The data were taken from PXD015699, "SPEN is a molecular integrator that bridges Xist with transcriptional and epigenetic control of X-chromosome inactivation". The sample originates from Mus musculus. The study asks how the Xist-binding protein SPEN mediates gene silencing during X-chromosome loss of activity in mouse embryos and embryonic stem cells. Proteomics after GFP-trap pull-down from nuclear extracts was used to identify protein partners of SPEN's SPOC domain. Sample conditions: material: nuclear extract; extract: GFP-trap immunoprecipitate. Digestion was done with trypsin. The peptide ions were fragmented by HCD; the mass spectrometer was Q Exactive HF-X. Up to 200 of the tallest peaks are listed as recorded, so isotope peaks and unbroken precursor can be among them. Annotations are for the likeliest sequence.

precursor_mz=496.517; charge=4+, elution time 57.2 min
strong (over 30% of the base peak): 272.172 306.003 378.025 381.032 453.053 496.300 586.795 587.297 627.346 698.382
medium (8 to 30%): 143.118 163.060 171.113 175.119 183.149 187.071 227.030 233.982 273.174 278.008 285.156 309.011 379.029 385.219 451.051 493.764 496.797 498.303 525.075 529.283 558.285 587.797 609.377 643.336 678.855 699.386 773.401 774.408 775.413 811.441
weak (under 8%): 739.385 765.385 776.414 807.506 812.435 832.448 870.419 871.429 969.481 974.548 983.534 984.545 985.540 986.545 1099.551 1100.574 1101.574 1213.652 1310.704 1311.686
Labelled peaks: 385.219 [b3] | 493.764 [y8^2] | 498.303 [b4] | 558.285 [y9^2] | 586.795 [y10^2] | 587.297 [y10^2 iso1] | 587.797 [y10^2 iso2] | 627.346 [b5] | 643.336 [y11^2] | 678.855 [y12^2] | 698.382 [b6] | 699.386 [b6 iso1] | 739.385 [y6-NH3] | 870.419 [y7-NH3] | 871.429 [y7-NH3 iso1]
Peptide matches:
1) REVLEALGEVMVNRPRD	90%
Formula: C83H143N27O27S
Bonds covered: 7 of 16
Source protein: ATP-binding cassette sub-family F member 1 (Abcf1, Q6P542)
Protein positions: 821-837
Measured neutral mass: 1982.039 Da
Order not fixed by the main ion series: R1-V3, V10-D17